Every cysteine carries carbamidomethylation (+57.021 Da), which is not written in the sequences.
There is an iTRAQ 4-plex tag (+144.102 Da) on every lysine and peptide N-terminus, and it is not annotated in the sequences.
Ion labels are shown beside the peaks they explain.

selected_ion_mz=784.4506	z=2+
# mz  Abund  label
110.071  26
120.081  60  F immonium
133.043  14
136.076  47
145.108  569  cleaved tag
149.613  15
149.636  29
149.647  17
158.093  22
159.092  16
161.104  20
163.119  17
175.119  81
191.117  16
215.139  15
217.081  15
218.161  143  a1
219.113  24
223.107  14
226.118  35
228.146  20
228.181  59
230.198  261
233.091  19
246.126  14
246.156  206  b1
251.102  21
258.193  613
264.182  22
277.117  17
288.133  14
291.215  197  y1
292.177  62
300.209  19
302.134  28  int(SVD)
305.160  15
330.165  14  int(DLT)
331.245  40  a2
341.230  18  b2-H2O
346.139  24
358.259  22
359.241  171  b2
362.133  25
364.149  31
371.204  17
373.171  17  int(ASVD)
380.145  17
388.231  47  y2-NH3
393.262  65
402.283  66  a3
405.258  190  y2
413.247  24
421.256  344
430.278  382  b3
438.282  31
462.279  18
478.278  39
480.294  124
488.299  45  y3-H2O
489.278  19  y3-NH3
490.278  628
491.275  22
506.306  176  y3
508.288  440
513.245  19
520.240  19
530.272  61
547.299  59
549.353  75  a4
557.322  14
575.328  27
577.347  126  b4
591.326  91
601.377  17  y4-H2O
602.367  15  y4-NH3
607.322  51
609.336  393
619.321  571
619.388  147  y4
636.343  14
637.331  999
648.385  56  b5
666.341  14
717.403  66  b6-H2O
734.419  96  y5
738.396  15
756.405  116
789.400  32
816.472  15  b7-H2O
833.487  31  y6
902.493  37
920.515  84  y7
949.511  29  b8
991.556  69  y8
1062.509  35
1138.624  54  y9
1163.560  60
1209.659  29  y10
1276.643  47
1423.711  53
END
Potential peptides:
1. TLAFASVDLTNK (confidence 99%)
PTMs: only the fixed ones; Monoisotopic mass: 1566.8861 Da; Share of listed intensity explained: 35%; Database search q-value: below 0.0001; Source protein: Acyl-coenzyme A thioesterase 13 (Acot13, Q9CQR4); Organism: Mus musculus; Measured neutral mass: 1566.887 Da; Order taken from the database: none

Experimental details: This one is from Mus musculus. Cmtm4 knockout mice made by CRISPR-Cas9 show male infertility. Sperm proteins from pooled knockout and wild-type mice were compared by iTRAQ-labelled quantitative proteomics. Experimental condition: material: sperm; itraq mix: Cmtm4 knockout and wild type. Protease used: trypsin. Measurements were performed with Q Exactive as the instrument.